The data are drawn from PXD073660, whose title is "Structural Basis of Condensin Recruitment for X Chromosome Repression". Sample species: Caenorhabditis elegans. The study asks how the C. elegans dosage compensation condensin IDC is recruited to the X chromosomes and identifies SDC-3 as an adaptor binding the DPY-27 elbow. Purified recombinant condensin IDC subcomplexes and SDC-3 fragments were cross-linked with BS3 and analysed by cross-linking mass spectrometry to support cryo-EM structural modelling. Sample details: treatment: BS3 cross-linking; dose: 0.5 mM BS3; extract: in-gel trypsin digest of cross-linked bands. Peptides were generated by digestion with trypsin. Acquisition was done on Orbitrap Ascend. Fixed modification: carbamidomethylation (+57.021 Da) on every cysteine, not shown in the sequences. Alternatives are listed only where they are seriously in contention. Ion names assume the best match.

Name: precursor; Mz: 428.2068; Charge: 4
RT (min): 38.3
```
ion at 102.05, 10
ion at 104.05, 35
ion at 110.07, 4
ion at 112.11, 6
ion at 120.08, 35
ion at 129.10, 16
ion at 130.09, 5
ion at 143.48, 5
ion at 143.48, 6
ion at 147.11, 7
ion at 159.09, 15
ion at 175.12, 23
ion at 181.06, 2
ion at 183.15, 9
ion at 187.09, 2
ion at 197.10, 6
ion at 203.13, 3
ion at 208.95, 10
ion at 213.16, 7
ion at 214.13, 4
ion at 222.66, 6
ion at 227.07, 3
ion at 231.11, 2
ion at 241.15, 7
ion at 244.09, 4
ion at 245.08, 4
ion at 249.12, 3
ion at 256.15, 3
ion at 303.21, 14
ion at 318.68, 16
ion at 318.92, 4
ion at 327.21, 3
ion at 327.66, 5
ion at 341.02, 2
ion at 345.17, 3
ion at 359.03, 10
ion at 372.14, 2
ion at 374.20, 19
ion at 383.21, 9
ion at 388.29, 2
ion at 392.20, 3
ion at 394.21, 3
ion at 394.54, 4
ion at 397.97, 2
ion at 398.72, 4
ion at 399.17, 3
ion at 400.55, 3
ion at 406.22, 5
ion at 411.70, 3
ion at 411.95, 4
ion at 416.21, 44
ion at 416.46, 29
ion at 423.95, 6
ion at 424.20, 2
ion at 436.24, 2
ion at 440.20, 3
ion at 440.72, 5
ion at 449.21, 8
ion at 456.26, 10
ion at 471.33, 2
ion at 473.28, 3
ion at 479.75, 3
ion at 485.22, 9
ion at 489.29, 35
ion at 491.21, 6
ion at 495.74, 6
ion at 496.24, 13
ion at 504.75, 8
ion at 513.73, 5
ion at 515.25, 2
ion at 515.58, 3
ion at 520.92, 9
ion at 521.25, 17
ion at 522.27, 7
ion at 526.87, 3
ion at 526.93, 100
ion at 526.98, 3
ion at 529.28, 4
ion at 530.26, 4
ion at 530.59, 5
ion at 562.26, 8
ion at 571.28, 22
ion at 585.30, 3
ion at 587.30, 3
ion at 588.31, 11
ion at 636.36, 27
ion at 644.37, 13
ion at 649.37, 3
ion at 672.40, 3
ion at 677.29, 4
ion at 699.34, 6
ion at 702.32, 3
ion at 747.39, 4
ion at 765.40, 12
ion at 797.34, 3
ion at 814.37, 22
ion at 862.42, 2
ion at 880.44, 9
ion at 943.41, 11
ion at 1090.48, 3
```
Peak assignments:
mz,ion
102.05,imm(E)
104.05,imm(M)
120.08,imm(F)
159.09,imm(W)
175.12,y1
214.13,int. GR
227.07,int. ED-H2O
244.09,int. DQ
245.08,int. ED
303.21,y2
318.68,y4^2
327.21,int. GRI
345.17,b3
374.20,y5-H2O^2
383.21,y5^2
423.95,precursor-NH3^4
424.20,precursor-NH3^4+i
440.72,y6^2
456.26,int. GRIE
489.29,y3
495.74,y7-H2O^2
496.24,y7-NH3^2
504.75,y7^2
526.93,y12^3
562.26,y8^2
587.30,b5
636.36,y4
702.32,b6
747.39,y5-H2O
765.40,y5
862.42,y6-H2O
880.44,y6
Plausible peptides:
- MGRIEDQDEFWKR (99%)
PTMs: none; Explained intensity: 50%; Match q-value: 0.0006; Organism: Caenorhabditis elegans; Observed mass: 1708.798 Da; Residues whose order the peaks leave open: G2-R3, I4-E5